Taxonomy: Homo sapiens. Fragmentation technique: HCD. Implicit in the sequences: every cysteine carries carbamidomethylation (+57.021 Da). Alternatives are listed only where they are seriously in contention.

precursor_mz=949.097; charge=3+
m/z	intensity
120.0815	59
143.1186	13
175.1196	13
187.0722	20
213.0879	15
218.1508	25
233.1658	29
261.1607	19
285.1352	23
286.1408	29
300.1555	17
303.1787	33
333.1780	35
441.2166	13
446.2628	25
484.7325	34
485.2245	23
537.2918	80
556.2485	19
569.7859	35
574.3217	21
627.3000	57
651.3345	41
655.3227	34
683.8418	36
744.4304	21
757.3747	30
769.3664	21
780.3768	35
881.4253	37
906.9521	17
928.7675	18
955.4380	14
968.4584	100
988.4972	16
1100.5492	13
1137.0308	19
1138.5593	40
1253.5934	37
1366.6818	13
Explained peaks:
y1+ +R 175.1196
y3+ +GA 303.1787
y5+ +PH 537.2918
y6+ +N 651.3345
y7+ +E 780.3768
y8+ +T 881.4253
y8++ 441.2166
y9+ +S 968.4584
y9++ 484.7325
y11+ +GL 1138.5593
y11++ 569.7859
y12+ +D 1253.5934
y12++ 627.3000
y13+ +L 1366.6818
y13++ 683.8418
y14++ +F 757.3747
y17++ +GEL 906.9521
internal EG 187.0722
internal LF-CO 233.1658
internal LF 261.1607
internal LDG 286.1408
internal EGL 300.1555
Imm-F 120.0815
Plausible peptides: {"EDEDSASEGLGELFLDGLSTENPHGAR": 0.90}
Mods: none
Formula: C118H181N33O49
Theoretical neutral mass: 2844.2686 Da
Matched intensity: 70%
Cleavages seen: 12 of 26
Organism: Homo sapiens